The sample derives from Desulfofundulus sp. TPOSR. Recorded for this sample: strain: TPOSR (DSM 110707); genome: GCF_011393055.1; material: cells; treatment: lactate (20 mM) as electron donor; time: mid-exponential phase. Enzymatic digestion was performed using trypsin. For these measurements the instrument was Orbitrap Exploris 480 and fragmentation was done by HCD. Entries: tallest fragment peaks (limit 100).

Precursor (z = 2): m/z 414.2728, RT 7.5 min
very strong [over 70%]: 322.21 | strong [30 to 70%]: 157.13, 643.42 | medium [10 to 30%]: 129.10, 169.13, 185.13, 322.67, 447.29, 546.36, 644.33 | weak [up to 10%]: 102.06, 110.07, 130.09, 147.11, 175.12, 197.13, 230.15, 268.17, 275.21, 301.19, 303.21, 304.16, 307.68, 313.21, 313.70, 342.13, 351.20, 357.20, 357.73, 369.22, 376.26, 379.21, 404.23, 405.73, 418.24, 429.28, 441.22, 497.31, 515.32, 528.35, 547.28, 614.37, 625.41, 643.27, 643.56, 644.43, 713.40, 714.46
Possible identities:
1. LAPVATKK (prob. 99%)
Chemical formula: C38H70N10O10 | Precursor mass error: +4.1 ppm | Matched intensity: 78% | Backbone bonds with an ion: 7 of 7 | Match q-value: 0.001 | Protein: Mandelate racemase/muconate lactonizing enzyme family protein (GFC01_00335, A0A6N7ILC9) | Order taken from the database: none
Assignments: 129.10 [y1-H2O] | 130.09 [y1-NH3] | 147.11 [y1] | 157.13 [a2] | 169.13 [internal-PV-CO] | 185.13 [b2] | 197.13 [internal-PV] | 230.15 [internal-TK] | 268.17 [internal-APV] | 275.21 [y2] | 301.19 [internal-ATK] | 313.21 [y6-H2O²⁺] | 322.21 [y6²⁺] | 357.73 [y7²⁺] | 369.22 [internal-PVAT] | 376.26 [y3] | 429.28 [y4-H2O] | 447.29 [y4] | 497.31 [internal-PVATK] | 528.35 [y5-H2O] | 546.36 [y5] | 625.41 [y6-H2O] | 643.42 [y6] | 714.46 [y7]